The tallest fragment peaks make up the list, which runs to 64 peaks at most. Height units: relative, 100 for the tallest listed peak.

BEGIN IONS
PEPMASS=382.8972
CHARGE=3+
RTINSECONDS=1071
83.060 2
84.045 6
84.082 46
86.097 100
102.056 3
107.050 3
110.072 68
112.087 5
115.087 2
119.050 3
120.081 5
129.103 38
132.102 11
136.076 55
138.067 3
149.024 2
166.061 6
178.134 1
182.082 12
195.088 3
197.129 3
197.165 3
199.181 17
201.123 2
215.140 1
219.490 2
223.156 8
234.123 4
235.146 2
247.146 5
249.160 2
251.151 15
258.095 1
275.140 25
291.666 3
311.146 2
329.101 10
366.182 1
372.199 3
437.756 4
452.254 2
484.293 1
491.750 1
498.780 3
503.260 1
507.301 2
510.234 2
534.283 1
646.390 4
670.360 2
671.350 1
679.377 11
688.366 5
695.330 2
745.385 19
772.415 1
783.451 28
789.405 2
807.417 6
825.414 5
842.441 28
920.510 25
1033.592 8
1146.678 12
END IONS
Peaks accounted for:
m/z 132.102: y1+
m/z 646.390: y5+
m/z 783.451: y6+
m/z 920.510: y7+
m/z 1033.592: y8+
m/z 251.151: b4++
m/z 215.140: y2-H2O+
m/z 199.181: a2+
m/z 1146.678: precursor+
m/z 84.045: imm(E-H2O)
m/z 84.082: imm(K-NH3)
m/z 86.097: imm(L/I)
m/z 102.056: imm(E)
m/z 110.072: imm(H)
m/z 112.087: imm(R-NH3)
Putative peptide: LIHHRKETL (firm)
Formula: C51H87N17O13
Monoisotopic mass: 1145.6669 Da
Precursor mass error: +2.5 ppm
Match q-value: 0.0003
Protein: NCK-interacting protein with SH3 domain (NCKIPSD, Q9NZQ3)
Protein positions: 96-104
Taxon: Homo sapiens

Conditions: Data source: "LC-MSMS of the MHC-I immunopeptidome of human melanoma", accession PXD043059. Material from Homo sapiens was analysed. These peptides were analyzed without prior protease digestion. Mass spectrometer used: orbitrap.